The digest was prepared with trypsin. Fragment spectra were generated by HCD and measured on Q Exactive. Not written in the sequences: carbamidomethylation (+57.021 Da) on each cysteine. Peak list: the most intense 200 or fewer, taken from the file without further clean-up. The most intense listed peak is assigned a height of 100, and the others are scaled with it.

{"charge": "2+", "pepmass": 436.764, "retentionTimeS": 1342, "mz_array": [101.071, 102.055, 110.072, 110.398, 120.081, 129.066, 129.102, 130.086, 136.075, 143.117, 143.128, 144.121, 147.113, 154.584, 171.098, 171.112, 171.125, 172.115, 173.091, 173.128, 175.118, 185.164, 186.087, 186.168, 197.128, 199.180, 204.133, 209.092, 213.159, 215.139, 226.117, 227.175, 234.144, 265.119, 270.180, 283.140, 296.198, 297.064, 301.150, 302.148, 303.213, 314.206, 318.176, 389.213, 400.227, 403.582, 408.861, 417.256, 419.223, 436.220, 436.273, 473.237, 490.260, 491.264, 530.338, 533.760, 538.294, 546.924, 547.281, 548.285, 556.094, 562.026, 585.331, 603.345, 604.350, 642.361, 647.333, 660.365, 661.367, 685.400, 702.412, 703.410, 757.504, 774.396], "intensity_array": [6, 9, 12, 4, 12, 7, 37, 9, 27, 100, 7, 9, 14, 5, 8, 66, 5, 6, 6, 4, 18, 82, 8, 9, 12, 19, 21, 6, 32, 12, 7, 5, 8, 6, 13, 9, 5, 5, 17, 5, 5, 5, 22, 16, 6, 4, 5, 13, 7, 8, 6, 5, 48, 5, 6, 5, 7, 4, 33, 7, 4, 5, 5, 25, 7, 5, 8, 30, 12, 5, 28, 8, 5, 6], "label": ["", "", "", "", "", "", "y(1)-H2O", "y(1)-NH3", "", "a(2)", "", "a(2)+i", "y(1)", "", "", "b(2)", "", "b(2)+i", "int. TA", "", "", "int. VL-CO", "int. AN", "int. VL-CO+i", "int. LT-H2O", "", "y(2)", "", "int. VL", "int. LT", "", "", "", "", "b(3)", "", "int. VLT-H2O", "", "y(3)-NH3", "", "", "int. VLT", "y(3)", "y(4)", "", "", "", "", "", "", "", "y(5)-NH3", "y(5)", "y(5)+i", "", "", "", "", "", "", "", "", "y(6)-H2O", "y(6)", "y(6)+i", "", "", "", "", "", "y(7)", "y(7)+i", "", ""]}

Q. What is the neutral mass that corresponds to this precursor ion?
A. (m/z − 1.00728) × 2 = 871.513 Da.

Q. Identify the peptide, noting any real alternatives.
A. AVVLTANGK (confident)

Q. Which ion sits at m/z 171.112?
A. It is b(2) at m/z 171.112: the first 2 residues (AV), charge 1+.